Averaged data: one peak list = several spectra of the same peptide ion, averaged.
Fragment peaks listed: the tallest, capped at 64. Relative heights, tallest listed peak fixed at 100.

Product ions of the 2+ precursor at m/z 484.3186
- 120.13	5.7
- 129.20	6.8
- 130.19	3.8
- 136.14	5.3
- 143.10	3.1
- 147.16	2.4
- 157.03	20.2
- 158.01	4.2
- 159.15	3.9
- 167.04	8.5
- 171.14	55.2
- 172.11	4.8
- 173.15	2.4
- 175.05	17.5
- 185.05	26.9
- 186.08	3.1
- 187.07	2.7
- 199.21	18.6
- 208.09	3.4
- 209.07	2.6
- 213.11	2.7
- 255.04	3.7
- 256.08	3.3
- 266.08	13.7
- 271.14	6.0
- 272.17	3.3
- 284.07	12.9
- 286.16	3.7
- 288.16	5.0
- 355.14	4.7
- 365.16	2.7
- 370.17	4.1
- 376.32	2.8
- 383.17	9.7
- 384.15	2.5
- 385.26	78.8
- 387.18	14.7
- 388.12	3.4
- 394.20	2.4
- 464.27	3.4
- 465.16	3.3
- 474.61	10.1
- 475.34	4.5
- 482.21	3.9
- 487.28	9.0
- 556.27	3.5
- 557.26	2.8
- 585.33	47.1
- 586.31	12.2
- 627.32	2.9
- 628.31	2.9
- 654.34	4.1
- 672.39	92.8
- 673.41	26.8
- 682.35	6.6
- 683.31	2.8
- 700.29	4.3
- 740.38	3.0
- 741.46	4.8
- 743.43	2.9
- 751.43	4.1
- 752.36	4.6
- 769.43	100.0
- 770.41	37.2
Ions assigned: 157.03 is y1-18; 171.14 is a2; 175.05 is y1; 199.21 is b2; 271.14 is y2-17; 288.16 is y2; 355.14 is a4; 365.16 is b4-18; 370.17 is y3-17; 383.17 is b4; 384.15 is b4+i; 385.26 is y7(2+); 387.18 is y3; 388.12 is y3+i; 464.27 is b5-18; 482.21 is b5; 585.33 is y5; 586.31 is y5+i; 654.34 is y6-18; 672.39 is y6; 673.41 is y6+i; 751.43 is y7-18; 769.43 is y7; 770.41 is y7+i
Proposed peptides: {"VVPSVVVLR": "99%"}
Chemical formula: C45H82N12O11
Monoisotopic mass: 966.6226 Da
Matched intensity: 74%

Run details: The sample was obtained from Zea mays. Fragmentation mode: HCD. MS2 resolution: low (0.5 m/z tolerance).